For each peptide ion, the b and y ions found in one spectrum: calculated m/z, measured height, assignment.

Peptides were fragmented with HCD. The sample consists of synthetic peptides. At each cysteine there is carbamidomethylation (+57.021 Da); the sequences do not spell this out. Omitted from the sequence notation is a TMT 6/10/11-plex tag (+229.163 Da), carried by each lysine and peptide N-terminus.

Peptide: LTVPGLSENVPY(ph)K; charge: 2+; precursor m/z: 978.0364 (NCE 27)
343.254[16] b1; 376.276[7] y1; 444.302[19] b2
543.370[100] b3; 619.305[1] y2; 640.423[2] b4
706.855[16] y10^2+; 716.358[66] y3; 756.389[1] y11^2+
806.913[1] y12^2+; 810.529[9] b6; 815.427[7] y4
897.561[4] b7; 1026.603[5] b8; 1058.512[1] y6
1140.646[5] b9; 1145.544[5] y7; 1239.715[20] b10
1258.628[1] y8; 1412.702[25] y10; 1511.771[2] y11
1612.818[2] y12

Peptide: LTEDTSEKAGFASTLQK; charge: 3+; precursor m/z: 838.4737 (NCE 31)
343.254[40] b1; 376.276[100] y1; 444.302[10] b2
504.334[30] y2; 573.345[20] b3; 617.418[20] y3
681.879[30] b8^2+; 688.371[70] b4; 717.398[40] b9^2+
745.909[30] b10^2+; 754.964[30] y10^2+; 789.419[20] b5
805.498[40] y5; 819.443[60] b11^2+; 854.962[30] b12^2+
863.001[10] y12^2+; 876.535[30] y6; 898.478[20] b13^2+
913.525[90] y13^2+; 949.001[30] b14^2+; 971.038[30] y14^2+
1005.543[40] b15^2+; 1023.604[10] y7; 1035.560[20] y15^2+
1069.573[30] b16^2+; 1080.625[30] y8; 1086.083[60] y16^2+
1151.662[20] y9

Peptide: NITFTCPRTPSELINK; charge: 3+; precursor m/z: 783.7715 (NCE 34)
344.213[100] b1; 376.276[62] y1; 457.297[62] b2
490.319[75] y2; 515.311[12] y7^2+; 558.345[38] b3
603.403[38] y3; 610.326[50] b8^2+; 660.850[12] b9^2+
692.411[25] y10^2+; 705.413[25] b4; 716.487[38] y4
772.427[25] y11^2+; 806.461[38] b5; 817.414[38] b12^2+
822.951[12] y12^2+; 896.485[12] y13^2+; 947.009[50] y14^2+
966.492[25] b6; 987.519[12] b15^2+; 1003.551[25] y15^2+
1029.614[38] y7

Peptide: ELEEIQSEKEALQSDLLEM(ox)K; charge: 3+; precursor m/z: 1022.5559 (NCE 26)
523.311[50] y2; 837.454[100] b10^2+; 872.972[100] b11^2+
878.522[100] y5; 929.514[100] b12^2+; 993.549[100] y6
1094.573[100] b15^2+; 1208.639[50] y8

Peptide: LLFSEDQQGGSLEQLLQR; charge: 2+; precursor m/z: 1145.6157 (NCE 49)
175.119[30] y1; 303.178[6] y2; 343.254[100] b1
416.262[5] y3; 456.338[48] b2; 529.346[3] y4
603.407[22] b3; 657.404[6] y5; 690.439[10] b4
786.447[1] y6; 819.481[10] b5; 899.531[2] y7
934.508[17] b6; 986.563[1] y8; 1043.584[1] y9
1062.567[4] b7; 1100.606[2] y10; 1190.625[1] b8

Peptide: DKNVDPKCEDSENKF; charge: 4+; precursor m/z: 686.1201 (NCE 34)
345.197[5] b1; 351.731[2] b2^2+; 408.753[6] b3^2+
458.287[5] b4^2+; 495.640[2] b7^3+; 515.800[100] b5^2+
523.344[3] y2; 548.983[1] b8^3+; 591.997[3] b9^3+
630.340[21] b10^3+; 637.387[5] y3; 659.350[3] b11^3+
702.364[3] b12^3+; 740.379[1] b13^3+; 766.430[2] y4
799.761[1] y14^3+; 853.462[10] y5; 856.440[47] y10^2+
913.953[2] y11^2+; 968.489[2] y6; 1030.593[7] b5
1257.562[2] y8

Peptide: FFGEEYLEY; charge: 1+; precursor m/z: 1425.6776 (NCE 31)
377.239[35] b1; 524.307[26] b2; 581.328[15] b3
710.371[49] b4; 839.414[100] b5; 1002.477[95] b6
1115.561[59] b7; 1244.604[50] b8

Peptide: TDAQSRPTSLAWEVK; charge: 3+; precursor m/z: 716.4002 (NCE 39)
331.218[18] b1; 376.276[100] y1; 431.255[9] y5^2+
444.740[32] b6^2+; 446.245[69] b2; 475.344[60] y2
517.282[20] b3; 604.387[51] y3; 630.363[11] y9^2+
643.849[18] b10^2+; 645.341[37] b4; 679.367[29] b11^2+
772.407[17] b12^2+; 790.466[41] y4; 836.928[58] b13^2+
851.478[56] y13^2+; 861.503[30] y5; 886.462[11] b14^2+
908.991[16] y14^2+; 1061.619[12] y7; 1259.720[33] y9

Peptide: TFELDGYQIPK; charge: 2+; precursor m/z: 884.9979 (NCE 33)
331.218[11] b1; 376.276[8] y1; 473.328[100] y2
478.286[7] b2; 586.413[8] y3; 607.329[15] b3
714.471[4] y4; 720.413[6] b4; 835.440[25] b5
892.461[8] b6; 934.556[13] y6; 1049.583[3] y7
1055.525[8] b7; 1162.667[2] y8; 1183.583[14] b8
1291.710[1] y9; 1296.667[8] b9